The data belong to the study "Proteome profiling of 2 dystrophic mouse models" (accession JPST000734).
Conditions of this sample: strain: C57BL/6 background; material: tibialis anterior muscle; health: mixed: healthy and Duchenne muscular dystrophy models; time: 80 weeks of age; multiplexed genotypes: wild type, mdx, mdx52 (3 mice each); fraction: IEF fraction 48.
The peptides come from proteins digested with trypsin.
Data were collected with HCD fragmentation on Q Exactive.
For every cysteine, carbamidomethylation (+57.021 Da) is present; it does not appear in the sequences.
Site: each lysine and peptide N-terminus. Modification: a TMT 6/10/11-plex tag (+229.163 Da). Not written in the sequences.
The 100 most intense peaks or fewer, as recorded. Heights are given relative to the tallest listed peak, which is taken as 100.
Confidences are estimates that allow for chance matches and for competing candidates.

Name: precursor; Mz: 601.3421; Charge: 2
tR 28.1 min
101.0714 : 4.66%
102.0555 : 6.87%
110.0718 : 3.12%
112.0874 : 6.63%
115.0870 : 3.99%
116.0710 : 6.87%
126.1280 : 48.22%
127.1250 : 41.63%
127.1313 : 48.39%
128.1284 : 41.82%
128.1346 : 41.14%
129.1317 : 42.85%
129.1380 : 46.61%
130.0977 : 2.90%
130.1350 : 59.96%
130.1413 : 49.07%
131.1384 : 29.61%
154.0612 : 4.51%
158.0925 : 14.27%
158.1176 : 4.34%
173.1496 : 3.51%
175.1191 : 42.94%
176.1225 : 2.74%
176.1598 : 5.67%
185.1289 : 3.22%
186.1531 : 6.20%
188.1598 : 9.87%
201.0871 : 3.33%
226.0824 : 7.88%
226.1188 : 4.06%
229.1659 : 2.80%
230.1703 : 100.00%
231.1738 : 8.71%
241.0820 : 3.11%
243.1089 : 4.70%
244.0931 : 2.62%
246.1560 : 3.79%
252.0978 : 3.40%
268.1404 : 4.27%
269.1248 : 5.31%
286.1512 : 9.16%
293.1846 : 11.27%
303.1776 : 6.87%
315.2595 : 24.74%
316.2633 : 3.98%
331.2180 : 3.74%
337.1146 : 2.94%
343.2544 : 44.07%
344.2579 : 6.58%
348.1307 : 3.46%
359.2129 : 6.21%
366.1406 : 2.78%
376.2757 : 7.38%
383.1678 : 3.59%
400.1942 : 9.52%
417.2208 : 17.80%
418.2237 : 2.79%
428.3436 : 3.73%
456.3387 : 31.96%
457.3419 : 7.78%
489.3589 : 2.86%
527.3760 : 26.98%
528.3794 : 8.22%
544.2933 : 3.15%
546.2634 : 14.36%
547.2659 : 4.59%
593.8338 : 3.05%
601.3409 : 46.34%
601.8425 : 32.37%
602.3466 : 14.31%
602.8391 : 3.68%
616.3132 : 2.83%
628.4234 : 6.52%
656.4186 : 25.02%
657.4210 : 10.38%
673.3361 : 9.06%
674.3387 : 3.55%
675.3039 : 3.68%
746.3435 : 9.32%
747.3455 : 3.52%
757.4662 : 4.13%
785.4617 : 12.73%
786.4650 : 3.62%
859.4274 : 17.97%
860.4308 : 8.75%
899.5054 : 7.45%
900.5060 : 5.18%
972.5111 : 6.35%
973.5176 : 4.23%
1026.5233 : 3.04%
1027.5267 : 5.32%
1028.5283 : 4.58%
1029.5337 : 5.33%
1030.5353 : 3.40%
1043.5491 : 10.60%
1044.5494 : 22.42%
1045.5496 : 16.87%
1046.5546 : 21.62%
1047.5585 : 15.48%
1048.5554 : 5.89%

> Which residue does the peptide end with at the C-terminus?
Residue: arginine (R).

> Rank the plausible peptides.
1. LLAEENQR (confidence 99%)

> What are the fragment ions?
175.1191,y1
303.1776,y2
417.2208,y3
546.2634,y4
675.3039,y5
746.3435,y6
859.4274,y7
343.2544,b1
456.3387,b2
527.3760,b3
656.4186,b4
785.4617,b5
899.5054,b6
158.0925,y1-NH3
286.1512,y2-NH3
400.1942,y3-NH3
315.2595,a1
428.3436,a2
628.4234,a4
757.4662,a5
601.3409,precursor^2
185.1289,int. LA
201.0871,int. AE
226.0824,int. EN-H2O
243.1089,int. NQ
244.0931,int. EN
101.0714,imm. Q
102.0555,imm. E
112.0874,imm. R-NH3
230.1703,whole tag
126.1280,tag reporter
127.1250,tag reporter
127.1313,tag reporter
128.1284,tag reporter
128.1346,tag reporter
129.1317,tag reporter
129.1380,tag reporter
130.1350,tag reporter
130.1413,tag reporter
131.1384,tag reporter
176.1225,y1 M+1
231.1738,whole tag M+1
316.2633,a1 M+1
344.2579,b1 M+1
418.2237,y3 M+1
457.3419,b2 M+1
528.3794,b3 M+1
547.2659,y4 M+1
601.8425,precursor^2 M+1
602.3466,precursor^2 M+2
657.4210,b4 M+1
747.3455,y6 M+1
786.4650,b5 M+1
860.4308,y7 M+1
900.5060,b6 M+1

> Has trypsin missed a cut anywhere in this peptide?
None were missed.

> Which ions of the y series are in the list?
y1, y2, y3, y4, y5, y6 and y7.

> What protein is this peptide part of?
Plectin (Plec, Q9QXS1), residues 2731 to 2738.